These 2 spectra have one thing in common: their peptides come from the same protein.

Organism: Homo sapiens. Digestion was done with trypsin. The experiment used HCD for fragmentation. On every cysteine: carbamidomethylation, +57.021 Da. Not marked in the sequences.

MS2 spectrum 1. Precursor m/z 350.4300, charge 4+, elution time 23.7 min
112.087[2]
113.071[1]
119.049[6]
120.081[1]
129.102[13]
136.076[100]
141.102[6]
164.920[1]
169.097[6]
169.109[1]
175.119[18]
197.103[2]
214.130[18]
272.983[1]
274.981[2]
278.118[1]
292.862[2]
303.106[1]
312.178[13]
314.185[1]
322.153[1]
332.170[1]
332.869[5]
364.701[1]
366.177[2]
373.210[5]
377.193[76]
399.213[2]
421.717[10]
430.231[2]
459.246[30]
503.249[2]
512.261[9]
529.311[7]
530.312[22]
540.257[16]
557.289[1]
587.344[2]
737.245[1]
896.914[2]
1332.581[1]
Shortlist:
- RGYYNGTKFHR 99%
Identified fragments:
136.076: Imm-Y
377.193: b3
459.246: y3
175.119: y1
214.130: b2
540.257: b4
312.178: y2
421.717: y7-NH3 2+
512.261: a4
373.210: y6 2+
430.231: y7 2+
503.249: y8-NH3 2+
587.344: y4
112.087: Imm-R-NH3
197.103: b2-NH3
120.081: Imm-F

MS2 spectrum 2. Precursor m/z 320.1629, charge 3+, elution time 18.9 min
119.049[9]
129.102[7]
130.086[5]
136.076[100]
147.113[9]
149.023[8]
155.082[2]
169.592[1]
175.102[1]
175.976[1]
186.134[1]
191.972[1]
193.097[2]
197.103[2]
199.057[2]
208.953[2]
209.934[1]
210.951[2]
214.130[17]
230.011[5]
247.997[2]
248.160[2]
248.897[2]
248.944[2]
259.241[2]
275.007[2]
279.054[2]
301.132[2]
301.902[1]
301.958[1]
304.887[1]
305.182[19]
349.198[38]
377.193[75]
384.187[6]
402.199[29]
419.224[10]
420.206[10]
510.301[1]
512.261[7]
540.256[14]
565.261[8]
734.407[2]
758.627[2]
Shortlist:
- RGYYNGTK 99%
Identified fragments:
136.076: Imm-Y
377.193: b3
349.198: a3
402.199: y4-NH3
305.182: y3
214.130: b2
540.256: b4
419.224: y4
147.113: y1
565.261: y5-NH3
129.102: y1-H2O
512.261: a4
130.086: y1-NH3
248.160: y2
197.103: b2-NH3
186.134: a2

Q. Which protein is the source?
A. Peptidyl-prolyl cis-trans isomerase-like 1 (PPIL1, Q9Y3C6).

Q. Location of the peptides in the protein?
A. RGYYNGTK (45-52), RGYYNGTKFHR (45-55).

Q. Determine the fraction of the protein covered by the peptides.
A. 11 of 166 amino acid residues (7%).